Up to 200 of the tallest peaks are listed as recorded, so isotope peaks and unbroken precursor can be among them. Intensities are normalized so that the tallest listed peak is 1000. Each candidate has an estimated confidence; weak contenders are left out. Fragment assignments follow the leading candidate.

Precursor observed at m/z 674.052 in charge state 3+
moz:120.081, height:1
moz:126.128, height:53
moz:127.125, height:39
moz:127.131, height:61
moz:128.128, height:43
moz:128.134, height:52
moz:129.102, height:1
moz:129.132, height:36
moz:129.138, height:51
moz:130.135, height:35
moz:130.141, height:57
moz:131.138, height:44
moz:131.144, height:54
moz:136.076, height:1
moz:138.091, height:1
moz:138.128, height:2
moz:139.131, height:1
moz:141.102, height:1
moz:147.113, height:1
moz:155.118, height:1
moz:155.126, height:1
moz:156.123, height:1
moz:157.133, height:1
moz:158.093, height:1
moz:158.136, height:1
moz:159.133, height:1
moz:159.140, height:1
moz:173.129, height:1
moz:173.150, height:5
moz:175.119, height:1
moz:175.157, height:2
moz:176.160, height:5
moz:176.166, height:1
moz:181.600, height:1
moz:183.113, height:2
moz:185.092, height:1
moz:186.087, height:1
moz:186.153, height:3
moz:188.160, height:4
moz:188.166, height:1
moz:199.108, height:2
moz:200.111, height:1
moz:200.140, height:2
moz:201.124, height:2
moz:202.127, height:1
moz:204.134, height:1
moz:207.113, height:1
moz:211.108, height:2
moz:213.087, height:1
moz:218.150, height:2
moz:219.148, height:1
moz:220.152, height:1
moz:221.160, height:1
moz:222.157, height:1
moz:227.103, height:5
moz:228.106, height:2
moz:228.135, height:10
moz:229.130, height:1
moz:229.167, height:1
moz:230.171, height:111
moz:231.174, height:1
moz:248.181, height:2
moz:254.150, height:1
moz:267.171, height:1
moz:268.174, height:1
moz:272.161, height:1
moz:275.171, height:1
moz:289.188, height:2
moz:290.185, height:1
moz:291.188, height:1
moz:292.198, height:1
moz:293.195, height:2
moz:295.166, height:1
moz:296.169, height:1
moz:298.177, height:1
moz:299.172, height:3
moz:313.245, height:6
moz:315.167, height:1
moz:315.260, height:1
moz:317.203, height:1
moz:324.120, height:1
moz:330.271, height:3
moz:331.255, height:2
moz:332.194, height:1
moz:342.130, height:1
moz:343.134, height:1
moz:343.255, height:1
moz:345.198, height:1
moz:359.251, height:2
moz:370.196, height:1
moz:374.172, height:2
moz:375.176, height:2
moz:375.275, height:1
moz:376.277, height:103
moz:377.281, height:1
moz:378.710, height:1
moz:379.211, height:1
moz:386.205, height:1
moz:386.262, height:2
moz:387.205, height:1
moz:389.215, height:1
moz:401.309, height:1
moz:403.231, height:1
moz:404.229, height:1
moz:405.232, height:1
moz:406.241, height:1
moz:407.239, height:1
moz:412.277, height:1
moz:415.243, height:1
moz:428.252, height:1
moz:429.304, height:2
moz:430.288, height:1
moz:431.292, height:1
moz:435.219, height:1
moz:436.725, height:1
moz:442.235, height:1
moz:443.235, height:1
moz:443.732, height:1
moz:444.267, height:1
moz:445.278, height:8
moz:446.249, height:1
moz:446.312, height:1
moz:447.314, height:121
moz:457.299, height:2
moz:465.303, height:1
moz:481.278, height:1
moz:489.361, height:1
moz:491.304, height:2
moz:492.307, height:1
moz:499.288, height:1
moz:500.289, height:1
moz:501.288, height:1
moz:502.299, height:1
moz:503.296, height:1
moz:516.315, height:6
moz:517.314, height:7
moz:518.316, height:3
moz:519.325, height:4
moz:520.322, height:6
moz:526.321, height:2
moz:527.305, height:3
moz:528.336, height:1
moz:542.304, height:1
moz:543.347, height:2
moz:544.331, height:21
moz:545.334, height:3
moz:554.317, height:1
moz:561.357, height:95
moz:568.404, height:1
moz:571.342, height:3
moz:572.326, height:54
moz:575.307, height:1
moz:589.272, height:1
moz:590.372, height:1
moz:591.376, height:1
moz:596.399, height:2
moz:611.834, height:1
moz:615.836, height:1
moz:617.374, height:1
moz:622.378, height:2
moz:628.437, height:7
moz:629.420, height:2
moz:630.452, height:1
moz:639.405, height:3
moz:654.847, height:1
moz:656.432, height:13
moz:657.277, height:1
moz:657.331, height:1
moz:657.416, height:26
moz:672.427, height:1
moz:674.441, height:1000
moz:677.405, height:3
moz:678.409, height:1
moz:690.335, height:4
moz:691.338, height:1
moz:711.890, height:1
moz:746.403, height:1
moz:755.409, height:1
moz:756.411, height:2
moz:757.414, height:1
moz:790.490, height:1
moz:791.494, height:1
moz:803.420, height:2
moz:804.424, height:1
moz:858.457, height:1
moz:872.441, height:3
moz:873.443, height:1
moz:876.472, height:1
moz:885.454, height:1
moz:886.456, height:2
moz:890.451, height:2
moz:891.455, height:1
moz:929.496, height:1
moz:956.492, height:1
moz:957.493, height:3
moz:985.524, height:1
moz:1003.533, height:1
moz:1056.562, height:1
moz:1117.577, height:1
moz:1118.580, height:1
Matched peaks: y1 +K[+229.1629] = 376.277; y2 +D = 491.304; y3 +V = 590.372; y4 +S = 677.405; y5 +L = 790.490; b1 +[+229.1629]-D = 345.198; b2 +V = 444.267; b3 +M = 575.307; b4 +D = 690.335; b5 +L = 803.420; b6 +S = 890.451; b7 +L = 1003.533; b8 +N = 1117.577; y1-NH3 = 359.251; b6-H2O = 872.441; b7-H2O = 985.524; a1 = 317.203; cleaved tag = 230.171; tag reporter = 126.128; tag reporter = 127.125; tag reporter = 127.131; tag reporter = 128.128; tag reporter = 128.134; tag reporter = 129.132; tag reporter = 129.138; tag reporter = 130.135; tag reporter = 130.141; tag reporter = 131.138; tag reporter = 131.144; cleaved tag M+1 = 231.174; y1 M+1 = 377.281; y2 M+1 = 492.307; y3 M+1 = 591.376; y4 M+1 = 678.409; b4 M+1 = 691.338; y5 M+1 = 791.494; b5 M+1 = 804.424; b6-H2O M+1 = 873.443; b6 M+1 = 891.455; b8 M+1 = 1118.580
Sequence: [+229.1629]-DVMDLSLNLLSVDK[+229.1629]
Match confidence: 0.90
PTMs: a TMT 6/10/11-plex tag on the N-terminus and a TMT 6/10/11-plex tag on K14
Calculated monoisotopic mass: 2019.1328 Da
Intensity explained: 33%
Bond coverage: 13 of 13
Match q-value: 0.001
Protein match: Protein 4.2 (Epb42, A6HPL9)
Stretches of unproven order: none

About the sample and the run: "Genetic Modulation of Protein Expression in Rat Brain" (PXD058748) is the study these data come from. The sample material stems from Rattus norvegicus. Recorded for this sample: material: whole brain. Digestion was done with trypsin. The measurements used Orbitrap Fusion as the mass spectrometer and HCD for fragmentation.